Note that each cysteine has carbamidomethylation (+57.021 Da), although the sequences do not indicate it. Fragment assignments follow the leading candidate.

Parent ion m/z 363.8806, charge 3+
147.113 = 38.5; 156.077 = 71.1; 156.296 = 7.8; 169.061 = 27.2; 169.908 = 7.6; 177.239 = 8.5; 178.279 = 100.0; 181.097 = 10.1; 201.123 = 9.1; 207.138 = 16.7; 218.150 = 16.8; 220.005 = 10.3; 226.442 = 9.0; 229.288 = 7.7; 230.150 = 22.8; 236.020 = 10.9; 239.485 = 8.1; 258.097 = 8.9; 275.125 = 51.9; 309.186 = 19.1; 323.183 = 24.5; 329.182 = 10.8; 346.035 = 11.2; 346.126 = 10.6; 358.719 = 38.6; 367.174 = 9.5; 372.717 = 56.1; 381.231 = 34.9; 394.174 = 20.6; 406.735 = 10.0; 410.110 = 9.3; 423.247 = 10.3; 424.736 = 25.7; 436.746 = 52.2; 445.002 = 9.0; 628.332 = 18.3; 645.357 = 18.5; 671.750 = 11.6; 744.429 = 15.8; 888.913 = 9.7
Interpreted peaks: y1 at 147.113 | y2 at 218.150 | b6 at 645.357 | b6^2+ at 323.183 | b7 at 744.429 | b7^2+ at 372.717 | b8^2+ at 436.746 | y2-NH3 at 201.123 | y3-NH3 at 329.182 | b6-NH3 at 628.332
Match: RRGGFAVQAK, high
Molecular formula: C47H80N18O12
Precursor error: -0.3 ppm
Explained intensity: 30%
Bond coverage: 4 of 9
Organism: Homo sapiens
Neutral mass: 1088.620 Da
Residues the ladder does not order: R1-A6

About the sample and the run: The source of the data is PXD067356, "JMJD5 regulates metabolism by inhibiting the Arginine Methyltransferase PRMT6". The study covers Homo sapiens and Mus musculus. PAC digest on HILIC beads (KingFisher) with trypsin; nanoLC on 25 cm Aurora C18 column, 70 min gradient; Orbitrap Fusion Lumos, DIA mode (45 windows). Experimental condition: genotype: JMJD5 wild type. The digest was prepared with trypsin. Acquisition details: instrument Orbitrap Fusion Lumos, fragmentation HCD.